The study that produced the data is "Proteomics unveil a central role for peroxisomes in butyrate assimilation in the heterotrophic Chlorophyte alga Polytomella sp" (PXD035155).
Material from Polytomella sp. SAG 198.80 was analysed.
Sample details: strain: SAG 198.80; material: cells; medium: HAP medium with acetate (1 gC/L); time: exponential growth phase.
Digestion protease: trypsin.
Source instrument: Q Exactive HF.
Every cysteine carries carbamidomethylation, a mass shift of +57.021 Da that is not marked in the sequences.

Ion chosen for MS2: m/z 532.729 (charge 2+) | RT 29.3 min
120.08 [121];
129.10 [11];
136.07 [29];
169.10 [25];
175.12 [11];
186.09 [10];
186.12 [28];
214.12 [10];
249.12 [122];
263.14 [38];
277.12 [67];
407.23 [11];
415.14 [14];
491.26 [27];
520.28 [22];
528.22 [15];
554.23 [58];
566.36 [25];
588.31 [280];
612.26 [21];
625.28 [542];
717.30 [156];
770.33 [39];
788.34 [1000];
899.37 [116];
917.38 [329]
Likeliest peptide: FEYPISESA plus a sodium ion in place of a proton (+21.982 Da), site not determined, probability 0.90
Source protein: 40S ribosomal protein S7 (PPAR00522_LOCUS22298, A0A7S0YU64); Location: 182-190; Neutral mass: 1063.443 Da
Explained peaks:
120.08: immonium F
136.07: immonium Y
249.12: a2
277.12: b2
415.14: y4
528.22: y5
625.28: y6
770.33: y7-H2O
788.34: y7
899.37: y8-H2O
917.38: y8